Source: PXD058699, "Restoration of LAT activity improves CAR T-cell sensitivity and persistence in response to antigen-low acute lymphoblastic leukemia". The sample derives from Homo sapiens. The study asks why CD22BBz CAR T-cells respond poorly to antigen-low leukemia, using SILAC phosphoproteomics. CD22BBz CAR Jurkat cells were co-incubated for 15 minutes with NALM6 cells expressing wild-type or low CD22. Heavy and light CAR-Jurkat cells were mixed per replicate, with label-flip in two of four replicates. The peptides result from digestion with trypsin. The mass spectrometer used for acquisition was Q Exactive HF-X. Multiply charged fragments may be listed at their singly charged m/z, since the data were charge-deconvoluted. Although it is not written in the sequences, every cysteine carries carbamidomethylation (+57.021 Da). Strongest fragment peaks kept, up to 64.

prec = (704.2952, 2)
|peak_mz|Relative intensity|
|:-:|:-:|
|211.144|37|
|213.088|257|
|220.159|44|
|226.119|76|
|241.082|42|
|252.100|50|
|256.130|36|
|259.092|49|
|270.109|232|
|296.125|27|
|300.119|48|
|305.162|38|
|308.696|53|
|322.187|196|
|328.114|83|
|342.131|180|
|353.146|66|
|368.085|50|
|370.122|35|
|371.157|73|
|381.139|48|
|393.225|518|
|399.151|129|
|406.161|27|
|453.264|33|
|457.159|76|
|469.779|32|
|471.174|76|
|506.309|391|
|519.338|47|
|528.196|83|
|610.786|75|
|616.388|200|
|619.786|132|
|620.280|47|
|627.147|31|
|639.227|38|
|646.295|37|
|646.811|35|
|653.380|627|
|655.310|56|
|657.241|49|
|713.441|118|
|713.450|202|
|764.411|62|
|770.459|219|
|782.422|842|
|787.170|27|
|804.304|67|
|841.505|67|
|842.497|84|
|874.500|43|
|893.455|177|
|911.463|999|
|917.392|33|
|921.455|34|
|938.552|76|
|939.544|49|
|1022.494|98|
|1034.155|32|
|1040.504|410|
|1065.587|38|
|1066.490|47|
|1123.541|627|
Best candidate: ADT[+79.9663]EEEFLAFR, 0.99
Modified residues: phosphorylation on T3; Chemical formula: C59H87N14O24P; Calculated mass: 1406.5755 Da; Error: +0.2 ppm; Intensity explained: 67%; Bonds covered: 7 of 10; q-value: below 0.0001; Protein: Proliferation marker protein Ki-67 (MKI67, P46013); Location: 1762-1772; Species: Homo sapiens; Neutral mass: 1406.576 Da; Order not shown by the fragments: A1-T3, F10-R11
Fragment assignments:
mz,ion
241.082,EE-H2O internal
259.092,EE internal
270.109,b3-H3PO4
305.162,y2-NH3
322.187,y2
368.085,b3
393.225,y3
399.151,b4-H3PO4
406.161,EEF internal
506.309,y4
528.196,b5-H3PO4
619.786,y10-H3PO4^2+
653.380,y5
655.310,prec-H3PO4^2+
657.241,b6-H3PO4
764.411,y6-H2O
782.422,y6
804.304,b7-H3PO4
893.455,y7-H2O
911.463,y7
917.392,b8-H3PO4
1022.494,y8-H2O
1040.504,y8
1123.541,y9-H3PO4